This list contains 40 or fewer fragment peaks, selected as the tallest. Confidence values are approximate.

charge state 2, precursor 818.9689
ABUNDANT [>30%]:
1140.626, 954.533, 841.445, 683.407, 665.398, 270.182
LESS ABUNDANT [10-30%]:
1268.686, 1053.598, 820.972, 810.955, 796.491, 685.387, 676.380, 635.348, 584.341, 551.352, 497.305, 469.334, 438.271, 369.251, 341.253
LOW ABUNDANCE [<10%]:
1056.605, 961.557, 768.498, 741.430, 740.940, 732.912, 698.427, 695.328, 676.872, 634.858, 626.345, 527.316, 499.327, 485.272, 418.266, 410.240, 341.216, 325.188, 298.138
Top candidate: GVIVQSVLPYYVATK
Probability correct: 99%
Chemical formula: C78H125N17O21
Monoisotopic mass: 1635.9236 Da
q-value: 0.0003
Neutral mass: 1635.923 Da
Residues whose order the peaks leave open: G1-I3, P9-Y10, V12-K15
Matched peaks:
y4 418.27
y7 841.45
y8 954.53
y9 1053.60
y10 1140.63
y11 1268.69
y11++ 634.86
b3 270.18
b4 369.25
b5 497.31
b6 584.34
b7 683.41
b8 796.49
b10 1056.61
y11-NH3++ 626.35
b7-H2O 665.40
a4 341.25
a8 768.50
internal IVQ 341.22

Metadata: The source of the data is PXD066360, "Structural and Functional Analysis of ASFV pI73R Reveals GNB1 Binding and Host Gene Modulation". The material is from Sus scrofa domesticus. Sample details: strain: WSL (wild boar lung cell line); material: cells; genotype: overexpression of ASFV pI73R-GFP. Digestion enzyme: trypsin. Data were collected on timsTOF Pro.